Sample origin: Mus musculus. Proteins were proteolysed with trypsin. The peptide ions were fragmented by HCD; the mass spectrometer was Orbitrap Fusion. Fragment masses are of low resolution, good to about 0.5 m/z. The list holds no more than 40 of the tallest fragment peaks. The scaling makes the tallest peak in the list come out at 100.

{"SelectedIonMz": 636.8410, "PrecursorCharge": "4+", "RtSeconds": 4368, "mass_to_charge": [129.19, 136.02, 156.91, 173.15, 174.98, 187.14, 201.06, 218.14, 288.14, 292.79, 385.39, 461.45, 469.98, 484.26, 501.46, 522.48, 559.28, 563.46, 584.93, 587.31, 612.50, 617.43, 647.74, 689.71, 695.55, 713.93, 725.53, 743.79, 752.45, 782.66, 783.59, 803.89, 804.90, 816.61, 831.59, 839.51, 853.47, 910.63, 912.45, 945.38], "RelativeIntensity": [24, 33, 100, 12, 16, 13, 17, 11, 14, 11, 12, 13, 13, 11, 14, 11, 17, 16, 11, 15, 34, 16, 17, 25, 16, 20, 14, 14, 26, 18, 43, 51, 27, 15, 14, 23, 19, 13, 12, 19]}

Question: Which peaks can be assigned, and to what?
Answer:
  174.98 y1 +R
  288.14 y2 +I
  617.43 y5 +VET
  816.61 y7 +KA
  945.38 y8 +E
  587.31 y10++ +EV
  695.55 y12++ +SE
  752.45 y13++ +N
  803.89 y14++ +C
  853.47 y15++ +V
  136.02 b2++ +LR
  484.26 b4 +TI
  612.50 b5 +Q
  725.53 b6 +L
  839.51 b7 +N
  469.98 b8++ +V
  156.91 y1-H2O
  910.63 y16++ or a8

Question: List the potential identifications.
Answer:
1. LRTIQLNVCNSEEVEKAVETIR - 0.99